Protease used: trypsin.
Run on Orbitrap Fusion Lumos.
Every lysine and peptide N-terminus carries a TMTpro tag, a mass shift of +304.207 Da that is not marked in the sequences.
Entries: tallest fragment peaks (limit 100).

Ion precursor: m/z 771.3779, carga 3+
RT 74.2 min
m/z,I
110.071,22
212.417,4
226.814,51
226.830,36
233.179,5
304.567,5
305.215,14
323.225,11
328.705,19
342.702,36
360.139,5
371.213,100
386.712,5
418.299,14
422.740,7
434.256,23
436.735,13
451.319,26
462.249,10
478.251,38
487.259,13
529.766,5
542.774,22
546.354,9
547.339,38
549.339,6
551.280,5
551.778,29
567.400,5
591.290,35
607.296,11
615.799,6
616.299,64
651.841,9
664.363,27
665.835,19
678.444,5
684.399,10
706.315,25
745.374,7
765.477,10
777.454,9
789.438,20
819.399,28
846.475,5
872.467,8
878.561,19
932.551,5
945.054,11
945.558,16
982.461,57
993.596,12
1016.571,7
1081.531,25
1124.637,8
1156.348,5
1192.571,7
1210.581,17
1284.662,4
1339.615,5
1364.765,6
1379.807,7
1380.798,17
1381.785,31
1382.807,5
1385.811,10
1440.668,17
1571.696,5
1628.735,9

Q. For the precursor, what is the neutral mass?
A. 2311.112 Da = 3 × (m/z − 1.00728).

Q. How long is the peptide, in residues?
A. 17 residues.

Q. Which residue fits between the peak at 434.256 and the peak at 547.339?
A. The two peaks differ by 113.083; this matches leucine or isoleucine (L/I), residue mass 113.084.

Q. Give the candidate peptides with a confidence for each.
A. ELHGMTEEVYLDEMVGR (prob. 0.99)

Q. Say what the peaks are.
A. b4++ = 371.21, b8++ = 616.30, y8 = 982.46, b2 = 547.34, b6-H2O++ = 478.25, b3++ = 342.70, y5 = 591.29, b7++ = 551.78, y7 = 819.40, y6 = 706.32, y9 = 1081.53, b1 = 434.26, b7-H2O++ = 542.77, imm(H) = 110.07, b9++ = 665.84, y12 = 1440.67, y10 = 1210.58, tag ion = 305.22, b6++ = 487.26, b5++ = 436.74, b8-H2O++ = 607.30, b3 = 684.40, y4 = 462.25, y14 = 1628.74, b5 = 872.47, y10-H2O = 1192.57, y11 = 1339.62, y13 = 1571.70, internal TEE = 360.14
Probably mixed in: LMDLSINK [z=2] - y1 = 451.32, b2 = 549.34, b3 = 664.36, y3 = 678.44, y4 = 765.48, y5 = 878.56